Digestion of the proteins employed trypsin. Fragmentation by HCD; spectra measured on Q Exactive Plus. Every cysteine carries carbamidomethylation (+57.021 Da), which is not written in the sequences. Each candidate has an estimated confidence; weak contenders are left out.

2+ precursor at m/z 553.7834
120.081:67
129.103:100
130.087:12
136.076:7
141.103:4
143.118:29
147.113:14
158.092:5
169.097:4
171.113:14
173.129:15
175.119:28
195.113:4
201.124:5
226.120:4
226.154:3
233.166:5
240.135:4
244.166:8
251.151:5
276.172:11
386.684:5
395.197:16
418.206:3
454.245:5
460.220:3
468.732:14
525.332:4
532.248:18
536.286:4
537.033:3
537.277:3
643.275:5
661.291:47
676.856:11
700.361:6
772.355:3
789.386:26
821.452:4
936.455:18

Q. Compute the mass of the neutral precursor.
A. 1105.552 Da, i.e. (m/z − 1.00728) × 2.

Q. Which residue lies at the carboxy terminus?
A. That is arginine (R).

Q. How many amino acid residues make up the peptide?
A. 9 residues.

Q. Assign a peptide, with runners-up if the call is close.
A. GLFKENNER, 0.99

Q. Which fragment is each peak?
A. 120.081 -> immonium F, 143.118 -> a2+, 158.092 -> y1-NH3+, 171.113 -> b2+, 175.119 -> y1+, 276.172 -> internal FK, 386.684 -> y6-NH3++, 395.197 -> y6++, 418.206 -> y3+, 460.220 -> y7-NH3++, 468.732 -> y7++, 532.248 -> y4+, 643.275 -> y5-H2O+, 661.291 -> y5+, 772.355 -> y6-NH3+, 789.386 -> y6+, 936.455 -> y7+

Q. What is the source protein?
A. Integrin alpha-2 (ITGA2, P17301), residues 715 to 723.

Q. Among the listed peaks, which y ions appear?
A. y1, y3, y4, y5, y6 and y7.

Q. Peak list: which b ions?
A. b2.

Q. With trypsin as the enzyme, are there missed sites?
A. Uncut after K4; total 1.